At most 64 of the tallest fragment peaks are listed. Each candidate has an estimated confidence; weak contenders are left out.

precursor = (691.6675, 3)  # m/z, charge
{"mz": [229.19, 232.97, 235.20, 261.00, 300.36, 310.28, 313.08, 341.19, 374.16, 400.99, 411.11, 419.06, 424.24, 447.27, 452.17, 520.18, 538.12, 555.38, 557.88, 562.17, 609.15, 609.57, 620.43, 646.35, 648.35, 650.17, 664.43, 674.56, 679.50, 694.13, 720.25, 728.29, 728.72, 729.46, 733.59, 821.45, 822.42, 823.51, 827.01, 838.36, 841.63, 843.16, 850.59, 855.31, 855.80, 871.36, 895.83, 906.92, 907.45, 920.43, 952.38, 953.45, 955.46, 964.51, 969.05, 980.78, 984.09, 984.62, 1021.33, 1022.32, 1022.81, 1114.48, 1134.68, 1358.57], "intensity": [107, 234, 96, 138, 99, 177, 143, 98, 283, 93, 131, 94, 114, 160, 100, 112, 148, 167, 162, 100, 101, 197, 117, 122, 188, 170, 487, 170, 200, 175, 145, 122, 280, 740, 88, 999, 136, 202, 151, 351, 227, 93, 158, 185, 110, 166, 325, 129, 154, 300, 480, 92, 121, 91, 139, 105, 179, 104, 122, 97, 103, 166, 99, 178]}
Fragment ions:
374.16 b3 or y3-NH3
520.18 y4
555.38 b10++
720.25 y6
728.72 y13++
850.59 y15++
906.92 y16++ or b16++
964.51 y8
1021.33 y9
1022.32 y9 isotope
1134.68 y10
1358.57 y12
Proposed peptide: M(+15.99)LLEDPSHIGMISLEEDK
P(correct): 0.95
Elemental formula: C88H145N21O32S2
Calculated mass: 2071.9806 Da
Precursor error: +0.0 ppm
Explained intensity: 16%
Precursor neutral mass: 2071.981 Da

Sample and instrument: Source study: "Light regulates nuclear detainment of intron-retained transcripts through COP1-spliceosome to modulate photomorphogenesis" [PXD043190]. This sample is of Arabidopsis thaliana origin. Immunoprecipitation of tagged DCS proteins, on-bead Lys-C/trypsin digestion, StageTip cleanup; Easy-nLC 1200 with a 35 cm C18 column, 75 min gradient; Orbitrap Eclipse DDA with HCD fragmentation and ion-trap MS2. Recorded for this sample: genotype: DCS5 overexpression (YFP tag); treatment: immunoprecipitation bait DCS5 (YFP tag). Proteins were cut into peptides with trypsin. Fragmentation method: HCD. Fragment tolerance: 0.5 m/z.